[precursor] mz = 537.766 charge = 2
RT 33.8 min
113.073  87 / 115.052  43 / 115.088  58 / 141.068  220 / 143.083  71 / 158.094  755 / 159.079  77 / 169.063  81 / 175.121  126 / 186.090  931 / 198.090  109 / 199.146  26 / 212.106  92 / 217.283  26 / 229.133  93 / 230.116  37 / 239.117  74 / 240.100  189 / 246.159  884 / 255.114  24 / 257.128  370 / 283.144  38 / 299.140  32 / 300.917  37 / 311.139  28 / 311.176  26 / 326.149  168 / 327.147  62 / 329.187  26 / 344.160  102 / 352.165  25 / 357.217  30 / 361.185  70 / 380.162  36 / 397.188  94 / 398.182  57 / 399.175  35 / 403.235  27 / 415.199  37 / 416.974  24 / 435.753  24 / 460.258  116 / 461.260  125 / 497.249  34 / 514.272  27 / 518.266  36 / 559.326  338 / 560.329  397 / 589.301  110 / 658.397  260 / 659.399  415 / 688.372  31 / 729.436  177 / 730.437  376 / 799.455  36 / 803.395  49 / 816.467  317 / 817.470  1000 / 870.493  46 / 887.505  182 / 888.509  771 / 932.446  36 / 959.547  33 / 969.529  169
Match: AAEDVADIDR (90%)
Chemical formula: C43H71N13O19 | Theoretical neutral mass: 1073.4989 Da | Bond coverage: 7 of 9 | Observed mass: 1073.517 Da | Residues the ladder does not order: I8-D9
Marked peaks: 115.09 (a2), 143.08 (b2), 158.09 (y1-NH3), 175.12 (y1), 403.24 (y3), 518.27 (y4), 589.30 (y5), 688.37 (y6), 803.40 (y7), 932.45 (y8)
Probable co-eluting peptide: NAASAVVVDAR, 2+, precursor 536.80. Ions: 186.09 (b2), 246.16 (y2), 257.13 (b3), 344.16 (b4), 361.19 (y3), 415.20 (b5), 460.26 (y4), 514.27 (b6), 559.33 (y5), 658.40 (y6), 729.44 (y7), 816.47 (y8), 887.51 (y9)

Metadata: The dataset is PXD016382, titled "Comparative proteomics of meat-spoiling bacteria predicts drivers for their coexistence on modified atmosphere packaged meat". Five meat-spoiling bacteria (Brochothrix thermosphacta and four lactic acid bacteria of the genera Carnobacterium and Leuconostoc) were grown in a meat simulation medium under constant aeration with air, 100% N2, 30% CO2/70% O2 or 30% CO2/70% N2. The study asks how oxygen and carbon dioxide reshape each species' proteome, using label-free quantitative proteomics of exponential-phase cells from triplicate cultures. The protein sample was treated with trypsin for digestion. Fragmentation by HCD; spectra measured on Q Exactive HF-X.